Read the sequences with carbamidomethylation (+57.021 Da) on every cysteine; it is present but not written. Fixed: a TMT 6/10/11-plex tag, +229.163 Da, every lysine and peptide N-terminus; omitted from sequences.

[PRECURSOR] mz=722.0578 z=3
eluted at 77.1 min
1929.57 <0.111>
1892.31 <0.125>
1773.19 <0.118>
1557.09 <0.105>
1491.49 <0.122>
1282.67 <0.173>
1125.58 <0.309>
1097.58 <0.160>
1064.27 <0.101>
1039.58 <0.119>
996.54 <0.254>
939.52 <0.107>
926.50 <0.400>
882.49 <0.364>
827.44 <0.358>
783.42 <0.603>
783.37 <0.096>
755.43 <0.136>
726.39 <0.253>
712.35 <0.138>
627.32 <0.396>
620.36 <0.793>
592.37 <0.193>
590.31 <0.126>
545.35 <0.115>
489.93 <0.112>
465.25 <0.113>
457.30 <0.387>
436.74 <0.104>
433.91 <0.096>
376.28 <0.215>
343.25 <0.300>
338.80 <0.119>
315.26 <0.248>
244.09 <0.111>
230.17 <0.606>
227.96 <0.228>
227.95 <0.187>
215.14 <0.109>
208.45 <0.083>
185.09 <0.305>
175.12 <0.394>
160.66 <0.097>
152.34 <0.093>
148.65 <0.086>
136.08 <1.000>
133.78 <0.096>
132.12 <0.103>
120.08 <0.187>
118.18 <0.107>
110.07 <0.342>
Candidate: INYYVGGEIVTVSHLDR
ID confidence: 99%
Not ruled out: none close
PTMs: only the fixed ones
Formula: C95[13C]4H155N24[15N]O29
Theoretical neutral mass: 2163.1527 Da
Share of listed intensity explained: 69%
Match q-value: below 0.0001
Species: Drosophila melanogaster
Order not fixed by the main ion series: S13-D16
Fragment ions: y1 +R (175.12); y5 (627.32); y6 +V (726.39); y7 +T (827.44); y8 +V (926.50); y9 +I (1039.58); y12 +GGE (1282.67); b1 +I (343.25); b2 +N (457.30); b3 +Y (620.36); b4 +Y (783.42); b5 +V (882.49); b6 +G (939.52); b7 +G (996.54); b8 +E (1125.58); a1 (315.26); a3 (592.37); a4 (755.43); a8 (1097.58); int GGE (244.09); H immonium (110.07); Y immonium (136.08); tag ion (230.17)

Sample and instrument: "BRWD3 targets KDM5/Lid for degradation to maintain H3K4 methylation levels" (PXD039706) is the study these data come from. Taxon: Drosophila melanogaster. Sample details: material: embryos; time: 18-24 h after egg laying; extract: anti-HA immunoprecipitation; mixed conditions: BRWD3-HA IP and Oregon-R control IP, 3 replicates each. Proteolytic enzyme: trypsin. Run on Orbitrap Fusion, fragmented with HCD.